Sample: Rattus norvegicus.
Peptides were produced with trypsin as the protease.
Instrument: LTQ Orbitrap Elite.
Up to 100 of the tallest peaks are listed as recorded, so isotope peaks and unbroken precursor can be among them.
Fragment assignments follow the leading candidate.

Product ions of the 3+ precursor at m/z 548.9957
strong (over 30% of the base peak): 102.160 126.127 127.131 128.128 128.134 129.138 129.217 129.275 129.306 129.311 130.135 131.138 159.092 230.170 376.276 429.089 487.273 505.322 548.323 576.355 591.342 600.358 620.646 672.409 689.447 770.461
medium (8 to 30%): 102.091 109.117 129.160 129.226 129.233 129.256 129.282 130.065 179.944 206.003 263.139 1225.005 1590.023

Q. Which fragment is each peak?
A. tag reporter at 126.127; tag reporter at 127.131; tag reporter at 128.128; tag reporter at 128.134; tag reporter at 129.138; tag reporter at 130.135; tag reporter at 131.138; imm. W at 159.092; intact tag at 230.170; y1 at 376.276; b2 at 487.273; y2 at 505.322; y3 at 576.355; b3 at 600.358; y4-NH3 at 672.409; y4 at 689.447; b5 at 770.461

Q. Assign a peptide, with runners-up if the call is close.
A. [TMT6plex]-QELLGWLAEK[TMT6plex] 0.99

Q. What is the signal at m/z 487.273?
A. The ion b2 gives the peak at m/z 487.273; it corresponds to the first 2 residues (QE), charge 1+.

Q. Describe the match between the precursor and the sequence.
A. Against the calculated m/z of 548.9957, the error is 0.0 ppm.

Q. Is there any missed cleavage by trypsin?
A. No missed cleavages.